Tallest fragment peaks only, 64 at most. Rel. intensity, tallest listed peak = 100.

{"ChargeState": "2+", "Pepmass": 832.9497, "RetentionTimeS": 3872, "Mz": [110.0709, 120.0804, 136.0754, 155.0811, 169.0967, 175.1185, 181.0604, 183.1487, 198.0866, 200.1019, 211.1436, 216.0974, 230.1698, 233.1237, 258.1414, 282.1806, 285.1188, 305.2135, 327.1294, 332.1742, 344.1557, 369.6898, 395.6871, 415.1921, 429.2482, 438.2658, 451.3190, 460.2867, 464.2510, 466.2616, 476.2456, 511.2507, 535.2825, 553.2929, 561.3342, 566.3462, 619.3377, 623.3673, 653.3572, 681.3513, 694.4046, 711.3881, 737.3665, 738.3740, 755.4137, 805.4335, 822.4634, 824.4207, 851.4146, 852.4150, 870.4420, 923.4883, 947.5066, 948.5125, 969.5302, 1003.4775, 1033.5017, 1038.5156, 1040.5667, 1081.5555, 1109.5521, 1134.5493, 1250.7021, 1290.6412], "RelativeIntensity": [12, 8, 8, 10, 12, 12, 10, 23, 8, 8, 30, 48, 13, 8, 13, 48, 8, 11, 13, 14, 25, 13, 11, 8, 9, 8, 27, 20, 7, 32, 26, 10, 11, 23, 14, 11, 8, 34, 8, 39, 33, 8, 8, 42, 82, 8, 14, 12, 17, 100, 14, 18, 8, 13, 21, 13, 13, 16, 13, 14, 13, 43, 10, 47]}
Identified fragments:
120.08	immonium F
198.09	b2-H2O
216.10	b2
282.18	int APL
305.21	whole tag
327.13	b3-NH3
344.16	b3
415.19	b4
429.25	int PLAF
451.32	y1
566.35	y2
623.37	y3
694.40	y4
805.43	y5-NH3
822.46	y5
969.53	y6
1040.57	y7
1250.70	y9
Shortlist:
1. SQQAPLAFQAGDK(tmtpro) (prob. 99%)
Modifications: a TMTpro tag on K13; Error: -0.3 ppm; Bond coverage: 10 of 12; Source protein: Chondroitin sulfate proteoglycan 4 (Cspg4, Q8VHY0); Location: 235-247

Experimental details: The sample material stems from Mus musculus. Recorded for this sample: material: chondrocytes; extract: total protein (unenriched); fraction: 09. The peptides come from proteins digested with trypsin. Recorded on Orbitrap Fusion Lumos.